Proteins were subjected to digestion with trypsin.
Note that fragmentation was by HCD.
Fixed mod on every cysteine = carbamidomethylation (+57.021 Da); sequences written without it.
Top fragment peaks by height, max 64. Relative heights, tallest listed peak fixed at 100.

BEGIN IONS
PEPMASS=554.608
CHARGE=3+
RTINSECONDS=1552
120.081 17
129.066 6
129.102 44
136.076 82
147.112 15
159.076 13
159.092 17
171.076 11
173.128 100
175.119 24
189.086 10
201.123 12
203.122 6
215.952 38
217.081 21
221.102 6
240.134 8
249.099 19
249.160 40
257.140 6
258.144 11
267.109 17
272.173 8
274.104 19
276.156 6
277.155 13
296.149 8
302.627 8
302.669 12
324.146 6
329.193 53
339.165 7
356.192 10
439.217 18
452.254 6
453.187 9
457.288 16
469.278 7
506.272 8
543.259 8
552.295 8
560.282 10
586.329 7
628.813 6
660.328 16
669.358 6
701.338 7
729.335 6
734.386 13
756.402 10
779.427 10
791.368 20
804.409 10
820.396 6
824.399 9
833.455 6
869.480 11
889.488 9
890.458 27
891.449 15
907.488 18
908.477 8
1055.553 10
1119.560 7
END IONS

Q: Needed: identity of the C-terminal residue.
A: Residue: arginine (R).

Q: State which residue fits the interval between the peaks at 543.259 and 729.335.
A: The residue mass of tryptophan (W) is 186.079, which matches the gap of 186.076.

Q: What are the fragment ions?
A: y1 at 175.119, y3 at 329.193, y4 at 457.288, y5 at 586.329, y7 at 820.396, y9 at 1119.560, y9^2 at 560.282, y10^2 at 628.813, b2 at 277.155, b4 at 543.259, b5 at 729.335, y7-CH4SO at 756.402, y8-CH4SO at 869.480, a2 at 249.160, a5 at 701.338, internal EHW at 453.187, immonium Y at 136.076, immonium W at 159.092

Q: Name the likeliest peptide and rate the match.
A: YLEHWLSM(ox)EKPGR
Posterior probability: 99%

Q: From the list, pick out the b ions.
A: b2, b4 and b5.